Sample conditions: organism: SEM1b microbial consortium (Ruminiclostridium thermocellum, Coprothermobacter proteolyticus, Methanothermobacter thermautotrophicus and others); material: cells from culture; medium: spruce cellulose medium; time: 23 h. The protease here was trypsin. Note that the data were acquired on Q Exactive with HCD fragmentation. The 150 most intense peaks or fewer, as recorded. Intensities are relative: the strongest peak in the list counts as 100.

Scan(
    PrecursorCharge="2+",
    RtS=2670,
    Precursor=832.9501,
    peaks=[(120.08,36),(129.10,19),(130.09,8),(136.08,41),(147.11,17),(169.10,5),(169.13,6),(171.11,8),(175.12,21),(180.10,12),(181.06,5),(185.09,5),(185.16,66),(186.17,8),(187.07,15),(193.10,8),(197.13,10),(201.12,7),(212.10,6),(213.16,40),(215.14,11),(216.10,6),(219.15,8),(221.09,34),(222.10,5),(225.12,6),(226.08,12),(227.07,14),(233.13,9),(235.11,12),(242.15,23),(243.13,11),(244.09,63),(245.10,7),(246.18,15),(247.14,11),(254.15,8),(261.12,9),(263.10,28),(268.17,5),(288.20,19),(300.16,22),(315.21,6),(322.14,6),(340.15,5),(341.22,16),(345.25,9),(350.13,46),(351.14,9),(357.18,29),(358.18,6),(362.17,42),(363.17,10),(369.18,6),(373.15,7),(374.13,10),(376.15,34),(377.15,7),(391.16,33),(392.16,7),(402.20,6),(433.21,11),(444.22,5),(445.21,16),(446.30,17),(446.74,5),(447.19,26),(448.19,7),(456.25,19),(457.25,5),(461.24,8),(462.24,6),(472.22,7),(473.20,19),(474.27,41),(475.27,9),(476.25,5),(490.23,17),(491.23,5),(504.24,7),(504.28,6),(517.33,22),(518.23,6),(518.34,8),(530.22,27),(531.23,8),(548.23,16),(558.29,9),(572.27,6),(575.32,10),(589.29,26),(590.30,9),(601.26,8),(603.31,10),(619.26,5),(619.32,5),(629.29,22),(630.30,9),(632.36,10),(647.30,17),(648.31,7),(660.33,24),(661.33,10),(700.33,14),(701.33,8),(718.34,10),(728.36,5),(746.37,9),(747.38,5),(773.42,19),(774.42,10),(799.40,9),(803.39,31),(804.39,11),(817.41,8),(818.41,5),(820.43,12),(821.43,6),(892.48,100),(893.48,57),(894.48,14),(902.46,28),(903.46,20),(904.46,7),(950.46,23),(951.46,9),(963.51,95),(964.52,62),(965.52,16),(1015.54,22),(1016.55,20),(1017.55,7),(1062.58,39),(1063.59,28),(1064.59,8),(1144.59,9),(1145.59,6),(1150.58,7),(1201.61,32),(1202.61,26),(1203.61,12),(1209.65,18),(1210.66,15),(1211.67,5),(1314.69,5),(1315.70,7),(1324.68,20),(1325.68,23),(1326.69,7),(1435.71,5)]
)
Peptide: VLQDFVAPYDATVVK, 0.99
PTMs: none
Precursor mass error: +2.1 ppm
Share of listed intensity explained: 53%
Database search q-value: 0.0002
Neutral mass: 1663.886 Da
Peak labels: 120.08 is immonium F; 129.10 is y1-H2O; 130.09 is y1-NH3; 136.08 is immonium Y; 147.11 is y1; 185.16 is a2; 186.17 is a2 iso1; 213.16 is b2; 246.18 is y2; 268.17 is internal VAP; 341.22 is b3; 345.25 is y3; 350.13 is internal YDA; 351.14 is internal YDA iso1; 357.18 is internal LQD; 358.18 is internal LQD iso1; 362.17 is internal DFV; 363.17 is internal DFV iso1; 376.15 is internal PYD; 377.15 is internal PYD iso1; 391.16 is internal QDF; 392.16 is internal QDF iso1; 433.21 is internal DFVA; 446.30 is y4; 446.74 is y8^2; 447.19 is internal APYD; 448.19 is internal APYD iso1; 456.25 is b4; 457.25 is b4 iso1; 490.23 is internal QDFV; 491.23 is internal QDFV iso1; 504.24 is internal LQDF; 517.33 is y5; 518.34 is y5 iso1; 548.23 is internal PYDAT; 575.32 is a5; 603.31 is b5; 632.36 is y6; 647.30 is internal PYDATV; 648.31 is internal PYDATV iso1; 773.42 is b7; 774.42 is b7 iso1; 892.48 is y8; 893.48 is y8 iso1; 894.48 is y8 iso2; 963.51 is y9; 964.52 is y9 iso1; 965.52 is y9 iso2; 1062.58 is y10; 1063.59 is y10 iso1; 1064.59 is y10 iso2; 1209.65 is y11; 1210.66 is y11 iso1; 1211.67 is y11 iso2; 1324.68 is y12; 1325.68 is y12 iso1; 1326.69 is y12 iso2; 1435.71 is y13-NH3